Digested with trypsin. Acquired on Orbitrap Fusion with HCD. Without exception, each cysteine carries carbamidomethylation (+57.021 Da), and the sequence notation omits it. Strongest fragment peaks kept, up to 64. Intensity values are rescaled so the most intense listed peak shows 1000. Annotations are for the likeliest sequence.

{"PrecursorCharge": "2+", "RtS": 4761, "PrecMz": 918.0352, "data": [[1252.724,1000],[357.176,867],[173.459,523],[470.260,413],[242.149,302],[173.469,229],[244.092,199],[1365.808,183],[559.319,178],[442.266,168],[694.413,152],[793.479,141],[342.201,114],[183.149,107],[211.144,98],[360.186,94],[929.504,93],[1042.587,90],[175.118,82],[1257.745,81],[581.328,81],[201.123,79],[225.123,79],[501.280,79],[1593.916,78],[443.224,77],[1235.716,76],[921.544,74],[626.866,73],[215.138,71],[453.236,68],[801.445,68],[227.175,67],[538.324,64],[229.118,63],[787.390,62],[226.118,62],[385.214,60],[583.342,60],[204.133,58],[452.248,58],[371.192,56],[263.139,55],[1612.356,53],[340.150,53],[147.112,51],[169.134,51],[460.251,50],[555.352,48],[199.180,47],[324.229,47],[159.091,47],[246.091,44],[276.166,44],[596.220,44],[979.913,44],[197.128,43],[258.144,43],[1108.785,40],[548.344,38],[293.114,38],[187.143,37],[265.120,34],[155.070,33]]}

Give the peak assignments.
y1: 147.11
internal LP-CO: 183.15
internal IL-CO: 199.18
internal DI-CO: 201.12
y2: 204.13
internal LP: 211.14
b2-NH3: 225.12
internal IL: 227.18
internal DI: 229.12
b2: 242.15
internal QD: 244.09
internal ILP: 324.23
b3-NH3: 340.15
internal DIL: 342.20
b3: 357.18
internal LQE: 371.19
a4: 442.27
y4-NH3: 443.22
b4-H2O: 452.25
b4-NH3: 453.24
y4: 460.25
b4: 470.26
a5: 555.35
y5: 559.32
internal PLLQE: 581.33
b5: 583.34
y11²⁺: 626.87
internal PLLQEI: 694.41
b7: 793.48
y7: 801.45
y8: 929.50
y9: 1042.59
y11: 1252.72
y12: 1365.81
y14: 1593.92

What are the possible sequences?
IQDILPLLQEIVQQGK
Certainty: 99%

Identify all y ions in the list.
y1, y2, y4, y5, y7, y8, y9, y11, y12 and y14.